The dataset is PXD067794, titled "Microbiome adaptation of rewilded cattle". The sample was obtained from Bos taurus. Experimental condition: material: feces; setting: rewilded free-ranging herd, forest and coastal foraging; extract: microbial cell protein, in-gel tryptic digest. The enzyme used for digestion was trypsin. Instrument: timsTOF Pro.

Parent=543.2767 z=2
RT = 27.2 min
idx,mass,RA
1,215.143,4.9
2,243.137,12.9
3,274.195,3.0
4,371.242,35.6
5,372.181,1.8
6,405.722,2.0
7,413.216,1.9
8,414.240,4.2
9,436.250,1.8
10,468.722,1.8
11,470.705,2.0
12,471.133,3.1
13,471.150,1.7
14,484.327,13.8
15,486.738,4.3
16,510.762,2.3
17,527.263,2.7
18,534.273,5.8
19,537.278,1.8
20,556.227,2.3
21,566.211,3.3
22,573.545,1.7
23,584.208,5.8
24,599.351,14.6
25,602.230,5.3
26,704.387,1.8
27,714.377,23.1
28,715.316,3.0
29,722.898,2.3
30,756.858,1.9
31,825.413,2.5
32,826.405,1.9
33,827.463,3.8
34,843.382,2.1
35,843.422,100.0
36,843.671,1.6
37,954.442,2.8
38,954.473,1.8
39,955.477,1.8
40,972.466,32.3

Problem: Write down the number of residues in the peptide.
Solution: Number of residues: 9.

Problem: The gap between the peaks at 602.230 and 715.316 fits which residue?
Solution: The gap is 113.086, which matches leucine or isoleucine (L/I), residue mass 113.084.

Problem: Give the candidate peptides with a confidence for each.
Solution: IEEDDIPVR (secure)

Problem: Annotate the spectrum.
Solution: 371.24 (y3), 484.33 (y4), 599.35 (y5), 714.38 (y6), 843.42 (y7), 972.47 (y8), 486.74 (y8++), 243.14 (b2), 372.18 (b3), 602.23 (b5), 715.32 (b6), 825.41 (y7-H2O), 826.41 (y7-NH3), 413.22 (y7-H2O++), 954.44 (y8-H2O), 215.14 (a2), 534.27 (p-H2O++)

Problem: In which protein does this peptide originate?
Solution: Complement C4 (C4, P01030), residues 765 to 773 (shared; other genes: 1).

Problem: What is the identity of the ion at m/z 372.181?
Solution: For m/z 372.181, the assignment is b3: the first 3 residues (IEE), charge 1+.

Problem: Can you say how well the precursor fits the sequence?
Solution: That is an error of -1.1 ppm, since the calculated m/z is 543.2773.

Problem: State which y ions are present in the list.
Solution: y3, y4, y5, y6, y7 and y8.